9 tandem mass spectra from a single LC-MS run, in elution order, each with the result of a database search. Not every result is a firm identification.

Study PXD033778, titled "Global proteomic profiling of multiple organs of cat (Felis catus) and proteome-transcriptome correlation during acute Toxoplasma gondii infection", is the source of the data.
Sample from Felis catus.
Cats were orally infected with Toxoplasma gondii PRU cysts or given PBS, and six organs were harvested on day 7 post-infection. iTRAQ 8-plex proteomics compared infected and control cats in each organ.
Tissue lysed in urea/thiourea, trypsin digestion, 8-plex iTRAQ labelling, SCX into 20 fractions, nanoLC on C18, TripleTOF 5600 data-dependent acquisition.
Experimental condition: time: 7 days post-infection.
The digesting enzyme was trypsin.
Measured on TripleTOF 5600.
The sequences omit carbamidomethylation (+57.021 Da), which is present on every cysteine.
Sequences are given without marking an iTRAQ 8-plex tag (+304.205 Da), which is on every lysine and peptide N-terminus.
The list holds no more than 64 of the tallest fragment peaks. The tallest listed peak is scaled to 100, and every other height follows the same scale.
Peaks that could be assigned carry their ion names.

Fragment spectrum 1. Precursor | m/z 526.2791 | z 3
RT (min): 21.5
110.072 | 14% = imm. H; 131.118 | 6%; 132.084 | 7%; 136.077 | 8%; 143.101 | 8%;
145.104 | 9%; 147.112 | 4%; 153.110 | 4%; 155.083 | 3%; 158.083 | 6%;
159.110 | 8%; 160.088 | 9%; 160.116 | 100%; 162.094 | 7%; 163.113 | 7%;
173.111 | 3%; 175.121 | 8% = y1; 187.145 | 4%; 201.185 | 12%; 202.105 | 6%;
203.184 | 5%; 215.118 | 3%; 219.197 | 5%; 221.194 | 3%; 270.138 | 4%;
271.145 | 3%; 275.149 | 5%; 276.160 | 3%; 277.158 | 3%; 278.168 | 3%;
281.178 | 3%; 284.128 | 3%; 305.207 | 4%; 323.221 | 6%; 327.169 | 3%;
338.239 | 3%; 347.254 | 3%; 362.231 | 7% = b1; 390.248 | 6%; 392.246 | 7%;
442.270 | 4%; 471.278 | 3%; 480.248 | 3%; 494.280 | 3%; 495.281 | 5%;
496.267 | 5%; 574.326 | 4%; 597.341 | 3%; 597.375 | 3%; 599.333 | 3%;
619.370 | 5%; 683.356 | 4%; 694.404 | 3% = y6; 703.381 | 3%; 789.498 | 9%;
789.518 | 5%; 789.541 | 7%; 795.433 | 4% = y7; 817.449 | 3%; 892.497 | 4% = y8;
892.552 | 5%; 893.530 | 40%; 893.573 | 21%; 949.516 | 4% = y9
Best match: GHEGPTSFATLR (0.90)
Modifications: only the fixed ones | Precursor error: -10.0 ppm | Intensity explained: 9% | Cleavages seen: 6 of 11 | Protein match: Perilipin 4 (PLIN4, A0ABI8ARC9)

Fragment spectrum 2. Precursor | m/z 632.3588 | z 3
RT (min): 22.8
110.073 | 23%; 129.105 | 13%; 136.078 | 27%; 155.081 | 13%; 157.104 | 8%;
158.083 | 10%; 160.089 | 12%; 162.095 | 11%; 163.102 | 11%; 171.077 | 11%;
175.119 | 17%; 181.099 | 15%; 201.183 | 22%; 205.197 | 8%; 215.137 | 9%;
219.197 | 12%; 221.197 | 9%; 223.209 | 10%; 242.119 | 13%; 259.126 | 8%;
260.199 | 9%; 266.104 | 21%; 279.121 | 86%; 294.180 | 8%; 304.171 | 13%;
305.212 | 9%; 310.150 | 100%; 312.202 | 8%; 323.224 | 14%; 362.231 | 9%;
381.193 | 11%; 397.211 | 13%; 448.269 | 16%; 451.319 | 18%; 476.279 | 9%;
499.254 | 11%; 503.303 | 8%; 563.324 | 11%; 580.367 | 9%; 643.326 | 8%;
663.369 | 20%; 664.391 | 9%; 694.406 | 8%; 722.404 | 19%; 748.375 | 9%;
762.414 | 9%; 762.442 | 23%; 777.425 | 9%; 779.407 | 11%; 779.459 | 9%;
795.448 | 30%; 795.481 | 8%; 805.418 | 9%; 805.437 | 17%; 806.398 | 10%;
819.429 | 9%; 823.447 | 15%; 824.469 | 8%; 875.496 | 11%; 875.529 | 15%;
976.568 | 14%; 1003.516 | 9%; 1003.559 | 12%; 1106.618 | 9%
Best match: none found

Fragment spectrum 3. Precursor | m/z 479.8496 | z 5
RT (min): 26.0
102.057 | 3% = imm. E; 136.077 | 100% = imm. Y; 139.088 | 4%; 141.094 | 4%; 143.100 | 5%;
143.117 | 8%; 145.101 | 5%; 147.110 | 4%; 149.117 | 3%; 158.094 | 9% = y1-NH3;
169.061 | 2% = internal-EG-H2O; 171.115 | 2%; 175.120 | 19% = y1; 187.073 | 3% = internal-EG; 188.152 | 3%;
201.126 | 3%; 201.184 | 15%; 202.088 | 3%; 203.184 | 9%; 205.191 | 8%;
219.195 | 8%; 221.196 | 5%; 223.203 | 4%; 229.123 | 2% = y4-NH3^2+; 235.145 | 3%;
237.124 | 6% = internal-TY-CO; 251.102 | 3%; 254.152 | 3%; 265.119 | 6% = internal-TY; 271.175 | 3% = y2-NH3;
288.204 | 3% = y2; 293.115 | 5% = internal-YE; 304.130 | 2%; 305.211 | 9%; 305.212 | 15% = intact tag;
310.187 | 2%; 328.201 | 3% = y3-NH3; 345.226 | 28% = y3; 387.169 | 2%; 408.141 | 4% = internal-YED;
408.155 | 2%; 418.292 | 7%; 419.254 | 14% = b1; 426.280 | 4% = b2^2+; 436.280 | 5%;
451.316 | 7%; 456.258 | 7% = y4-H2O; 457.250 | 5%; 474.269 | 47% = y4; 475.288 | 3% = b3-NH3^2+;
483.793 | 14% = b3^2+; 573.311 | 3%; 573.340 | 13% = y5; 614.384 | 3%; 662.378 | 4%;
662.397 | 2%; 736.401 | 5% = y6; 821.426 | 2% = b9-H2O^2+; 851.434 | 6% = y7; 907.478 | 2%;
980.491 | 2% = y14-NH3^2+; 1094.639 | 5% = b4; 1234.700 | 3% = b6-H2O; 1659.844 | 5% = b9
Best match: NKDQGTYEDYVEGLR (0.99)
Modifications: only the fixed ones | Precursor error: -6.7 ppm | Intensity explained: 68% | Cleavages seen: 11 of 14 | Protein match: Myosin light polypeptide 6 (MYL6B, A0ABI7ZUQ2)

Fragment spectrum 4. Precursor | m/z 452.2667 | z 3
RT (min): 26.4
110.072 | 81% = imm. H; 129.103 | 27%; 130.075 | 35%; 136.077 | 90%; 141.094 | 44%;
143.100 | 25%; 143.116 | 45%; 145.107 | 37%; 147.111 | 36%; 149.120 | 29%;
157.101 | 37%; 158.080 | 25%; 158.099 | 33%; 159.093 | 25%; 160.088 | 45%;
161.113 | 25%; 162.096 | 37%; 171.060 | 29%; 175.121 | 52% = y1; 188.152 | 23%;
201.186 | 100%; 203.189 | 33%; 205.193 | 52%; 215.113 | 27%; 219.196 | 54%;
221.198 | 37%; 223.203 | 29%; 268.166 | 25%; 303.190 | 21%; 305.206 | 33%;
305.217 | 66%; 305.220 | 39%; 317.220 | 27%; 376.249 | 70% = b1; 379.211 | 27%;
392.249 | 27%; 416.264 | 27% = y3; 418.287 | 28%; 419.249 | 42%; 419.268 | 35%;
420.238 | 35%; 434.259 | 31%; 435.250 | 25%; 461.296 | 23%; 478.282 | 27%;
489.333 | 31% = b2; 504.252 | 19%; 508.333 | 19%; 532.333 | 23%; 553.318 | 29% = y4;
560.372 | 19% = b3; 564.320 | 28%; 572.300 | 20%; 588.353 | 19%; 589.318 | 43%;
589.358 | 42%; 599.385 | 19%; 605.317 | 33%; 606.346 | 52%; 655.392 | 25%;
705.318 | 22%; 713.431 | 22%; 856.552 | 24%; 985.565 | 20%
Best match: ALAELHLQR (0.45)

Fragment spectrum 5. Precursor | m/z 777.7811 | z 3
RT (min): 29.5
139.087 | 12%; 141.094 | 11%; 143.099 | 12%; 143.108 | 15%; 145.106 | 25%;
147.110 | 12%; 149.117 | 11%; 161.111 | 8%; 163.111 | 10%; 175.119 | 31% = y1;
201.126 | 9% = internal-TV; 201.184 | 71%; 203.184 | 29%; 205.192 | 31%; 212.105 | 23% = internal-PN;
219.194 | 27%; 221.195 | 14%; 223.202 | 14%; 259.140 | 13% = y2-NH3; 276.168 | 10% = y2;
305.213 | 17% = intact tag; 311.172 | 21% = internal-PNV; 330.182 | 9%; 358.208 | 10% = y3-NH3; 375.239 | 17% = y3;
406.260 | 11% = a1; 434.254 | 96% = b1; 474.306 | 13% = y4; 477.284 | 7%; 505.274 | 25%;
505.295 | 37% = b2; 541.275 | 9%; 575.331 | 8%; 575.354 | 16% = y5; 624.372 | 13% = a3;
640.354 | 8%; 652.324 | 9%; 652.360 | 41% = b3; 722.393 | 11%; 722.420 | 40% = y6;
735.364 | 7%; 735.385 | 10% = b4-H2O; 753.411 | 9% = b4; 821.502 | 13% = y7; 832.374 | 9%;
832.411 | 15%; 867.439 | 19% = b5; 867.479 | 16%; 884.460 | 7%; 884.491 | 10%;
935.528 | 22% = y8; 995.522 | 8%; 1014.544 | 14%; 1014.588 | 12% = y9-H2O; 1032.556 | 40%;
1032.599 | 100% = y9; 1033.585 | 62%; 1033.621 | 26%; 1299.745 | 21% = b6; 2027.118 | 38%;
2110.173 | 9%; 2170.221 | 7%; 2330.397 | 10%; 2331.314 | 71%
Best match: EAFTNKPNVFTVVTR (0.99)
Modifications: only the fixed ones | Precursor error: +0.3 ppm | Intensity explained: 46% | Cleavages seen: 14 of 14 | Protein match: Calponin-homology (CH) domain-containing protein (FLNB, A0ABI7YC43)

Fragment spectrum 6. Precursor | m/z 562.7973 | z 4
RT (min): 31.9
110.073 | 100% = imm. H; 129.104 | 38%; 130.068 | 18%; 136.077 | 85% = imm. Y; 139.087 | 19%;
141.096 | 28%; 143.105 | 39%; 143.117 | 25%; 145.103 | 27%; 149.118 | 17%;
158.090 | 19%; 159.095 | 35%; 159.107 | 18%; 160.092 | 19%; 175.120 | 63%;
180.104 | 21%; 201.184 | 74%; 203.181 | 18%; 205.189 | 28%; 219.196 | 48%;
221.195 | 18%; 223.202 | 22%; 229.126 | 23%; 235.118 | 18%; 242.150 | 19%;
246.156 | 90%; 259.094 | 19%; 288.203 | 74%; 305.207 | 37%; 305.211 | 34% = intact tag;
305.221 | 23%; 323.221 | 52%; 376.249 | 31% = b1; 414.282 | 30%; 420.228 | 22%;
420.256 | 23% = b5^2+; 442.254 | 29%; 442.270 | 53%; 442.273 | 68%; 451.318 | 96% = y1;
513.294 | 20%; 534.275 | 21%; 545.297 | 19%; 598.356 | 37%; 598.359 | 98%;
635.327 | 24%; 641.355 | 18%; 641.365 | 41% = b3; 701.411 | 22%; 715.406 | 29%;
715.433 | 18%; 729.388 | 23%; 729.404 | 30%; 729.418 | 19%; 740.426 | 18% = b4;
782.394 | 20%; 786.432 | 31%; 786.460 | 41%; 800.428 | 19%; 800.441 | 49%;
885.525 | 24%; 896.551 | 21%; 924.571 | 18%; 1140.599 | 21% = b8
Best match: AHQVVEDGYEFFAK (0.90)
Modifications: only the fixed ones | Precursor error: -8.2 ppm | Intensity explained: 20% | Cleavages seen: 6 of 13

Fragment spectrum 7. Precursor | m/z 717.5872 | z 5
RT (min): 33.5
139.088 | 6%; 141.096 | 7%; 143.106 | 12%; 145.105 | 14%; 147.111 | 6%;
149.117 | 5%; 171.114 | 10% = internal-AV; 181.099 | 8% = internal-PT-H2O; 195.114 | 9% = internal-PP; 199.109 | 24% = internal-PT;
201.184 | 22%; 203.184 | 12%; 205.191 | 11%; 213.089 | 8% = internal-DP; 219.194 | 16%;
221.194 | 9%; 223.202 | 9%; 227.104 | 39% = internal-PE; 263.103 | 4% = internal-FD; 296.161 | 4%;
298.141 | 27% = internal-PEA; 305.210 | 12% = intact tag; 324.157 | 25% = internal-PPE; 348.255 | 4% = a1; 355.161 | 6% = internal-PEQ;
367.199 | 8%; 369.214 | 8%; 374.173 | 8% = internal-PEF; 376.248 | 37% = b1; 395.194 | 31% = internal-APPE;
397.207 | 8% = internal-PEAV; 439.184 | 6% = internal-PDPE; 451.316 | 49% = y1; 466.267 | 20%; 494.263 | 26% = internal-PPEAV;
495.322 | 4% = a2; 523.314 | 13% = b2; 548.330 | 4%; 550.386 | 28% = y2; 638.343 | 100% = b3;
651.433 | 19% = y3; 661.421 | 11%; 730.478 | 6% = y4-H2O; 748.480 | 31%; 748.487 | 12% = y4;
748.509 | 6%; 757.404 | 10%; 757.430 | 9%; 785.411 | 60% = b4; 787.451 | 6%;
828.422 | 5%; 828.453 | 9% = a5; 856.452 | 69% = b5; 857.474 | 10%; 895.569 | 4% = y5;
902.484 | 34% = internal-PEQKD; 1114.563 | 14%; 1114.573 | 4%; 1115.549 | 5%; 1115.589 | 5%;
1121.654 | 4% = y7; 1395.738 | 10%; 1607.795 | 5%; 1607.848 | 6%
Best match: AFDFAPPEAVPEQKDPDPEFPTVK (0.90)
Modifications: only the fixed ones | Precursor error: -0.5 ppm | Intensity explained: 69% | Cleavages seen: 11 of 23 | Protein match: Phosphoglucomutase 2 (PGM2, A0ABI7YVM4)

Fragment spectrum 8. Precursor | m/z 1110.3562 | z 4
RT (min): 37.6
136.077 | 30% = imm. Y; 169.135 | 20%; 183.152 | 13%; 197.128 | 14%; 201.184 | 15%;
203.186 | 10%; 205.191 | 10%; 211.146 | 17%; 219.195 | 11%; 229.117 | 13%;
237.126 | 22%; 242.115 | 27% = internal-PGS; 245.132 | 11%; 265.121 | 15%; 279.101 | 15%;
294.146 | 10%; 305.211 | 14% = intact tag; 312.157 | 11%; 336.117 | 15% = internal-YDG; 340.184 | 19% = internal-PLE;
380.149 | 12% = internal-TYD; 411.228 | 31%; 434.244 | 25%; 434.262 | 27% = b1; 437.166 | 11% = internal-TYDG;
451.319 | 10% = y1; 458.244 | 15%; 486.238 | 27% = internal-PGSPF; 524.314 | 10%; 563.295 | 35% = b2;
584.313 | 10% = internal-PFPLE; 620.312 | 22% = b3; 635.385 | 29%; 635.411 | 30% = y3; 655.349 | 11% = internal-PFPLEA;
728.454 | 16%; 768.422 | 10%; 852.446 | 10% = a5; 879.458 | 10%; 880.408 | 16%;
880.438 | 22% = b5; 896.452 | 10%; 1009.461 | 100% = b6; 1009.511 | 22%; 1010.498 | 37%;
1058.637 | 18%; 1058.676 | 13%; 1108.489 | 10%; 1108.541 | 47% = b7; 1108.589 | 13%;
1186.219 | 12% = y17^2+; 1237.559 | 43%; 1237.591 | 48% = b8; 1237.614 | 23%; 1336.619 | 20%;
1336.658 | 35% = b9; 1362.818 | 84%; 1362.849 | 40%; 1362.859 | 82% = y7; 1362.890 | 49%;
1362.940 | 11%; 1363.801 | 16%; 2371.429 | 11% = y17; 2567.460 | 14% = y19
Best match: EEGPYEVEVTYDGVPVPGSPFPLEALPPTKPSK (0.90)
Modifications: only the fixed ones | Precursor error: +4.4 ppm | Intensity explained: 47% | Cleavages seen: 13 of 32 | Protein match: Calponin-homology (CH) domain-containing protein (FLNA, A0ABI7VSR4)

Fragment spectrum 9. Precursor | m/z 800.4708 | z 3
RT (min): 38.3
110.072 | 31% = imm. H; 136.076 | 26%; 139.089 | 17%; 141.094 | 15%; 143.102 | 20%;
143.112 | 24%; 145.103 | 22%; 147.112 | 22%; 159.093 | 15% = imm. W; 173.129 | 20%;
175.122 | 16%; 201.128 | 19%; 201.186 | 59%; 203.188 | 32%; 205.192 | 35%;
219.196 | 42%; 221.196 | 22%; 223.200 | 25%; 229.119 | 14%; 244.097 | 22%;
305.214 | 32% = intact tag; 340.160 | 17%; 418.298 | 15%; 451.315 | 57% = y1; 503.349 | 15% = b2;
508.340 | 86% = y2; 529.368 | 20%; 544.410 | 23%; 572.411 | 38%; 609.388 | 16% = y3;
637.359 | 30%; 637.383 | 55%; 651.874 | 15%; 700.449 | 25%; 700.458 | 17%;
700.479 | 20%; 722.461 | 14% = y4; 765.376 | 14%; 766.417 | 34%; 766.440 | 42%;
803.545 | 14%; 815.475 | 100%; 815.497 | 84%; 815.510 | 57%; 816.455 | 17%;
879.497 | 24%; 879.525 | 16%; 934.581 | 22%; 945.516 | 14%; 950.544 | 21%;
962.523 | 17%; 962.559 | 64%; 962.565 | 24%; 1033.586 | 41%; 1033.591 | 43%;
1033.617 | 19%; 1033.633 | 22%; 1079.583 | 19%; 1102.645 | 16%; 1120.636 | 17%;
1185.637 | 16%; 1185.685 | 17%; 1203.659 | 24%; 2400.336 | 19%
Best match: VVSVLPIVHQDWLTGK (0.60)